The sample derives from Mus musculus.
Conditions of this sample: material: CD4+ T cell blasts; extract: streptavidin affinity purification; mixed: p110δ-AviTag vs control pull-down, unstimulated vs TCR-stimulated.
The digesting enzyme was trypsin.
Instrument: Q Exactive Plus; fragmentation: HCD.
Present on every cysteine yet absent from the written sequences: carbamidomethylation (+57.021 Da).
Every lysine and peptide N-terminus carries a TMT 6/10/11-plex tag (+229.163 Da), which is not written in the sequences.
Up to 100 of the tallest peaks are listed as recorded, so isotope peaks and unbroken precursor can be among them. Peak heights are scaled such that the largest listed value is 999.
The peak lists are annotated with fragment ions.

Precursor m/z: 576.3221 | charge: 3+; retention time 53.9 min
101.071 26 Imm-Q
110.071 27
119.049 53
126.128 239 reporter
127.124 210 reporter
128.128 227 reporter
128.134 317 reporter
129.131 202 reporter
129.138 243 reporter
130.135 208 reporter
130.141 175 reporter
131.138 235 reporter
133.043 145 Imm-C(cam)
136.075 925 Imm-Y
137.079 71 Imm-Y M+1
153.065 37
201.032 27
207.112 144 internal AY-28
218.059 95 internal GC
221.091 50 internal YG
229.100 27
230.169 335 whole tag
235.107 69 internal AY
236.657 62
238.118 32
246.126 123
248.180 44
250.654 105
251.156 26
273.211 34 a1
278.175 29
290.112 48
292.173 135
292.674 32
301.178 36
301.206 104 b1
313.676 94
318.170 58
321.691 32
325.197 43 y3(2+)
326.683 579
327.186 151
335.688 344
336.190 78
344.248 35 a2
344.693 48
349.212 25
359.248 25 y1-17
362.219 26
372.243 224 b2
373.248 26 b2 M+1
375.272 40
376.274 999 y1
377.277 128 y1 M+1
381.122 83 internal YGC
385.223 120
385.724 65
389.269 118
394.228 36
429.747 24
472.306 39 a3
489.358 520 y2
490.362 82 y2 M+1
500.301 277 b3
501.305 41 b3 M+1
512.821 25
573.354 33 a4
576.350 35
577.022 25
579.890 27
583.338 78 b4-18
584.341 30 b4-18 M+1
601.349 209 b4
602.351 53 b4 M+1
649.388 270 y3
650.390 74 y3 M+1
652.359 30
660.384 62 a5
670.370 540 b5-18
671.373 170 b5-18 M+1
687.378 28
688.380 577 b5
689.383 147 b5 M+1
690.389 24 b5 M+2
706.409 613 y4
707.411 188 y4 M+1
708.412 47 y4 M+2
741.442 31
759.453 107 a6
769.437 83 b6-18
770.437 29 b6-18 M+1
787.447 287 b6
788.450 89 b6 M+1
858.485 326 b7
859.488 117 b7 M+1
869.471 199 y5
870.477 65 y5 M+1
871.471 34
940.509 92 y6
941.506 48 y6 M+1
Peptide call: AAQTSVAYGCIK, 99%
Matched intensity: 79%; Cleavages seen: 11 of 11; From protein: Arginine--tRNA ligase, cytoplasmic (Rars1, Q9D0I9); Position in protein: 493-504; Residues the ladder does not order: none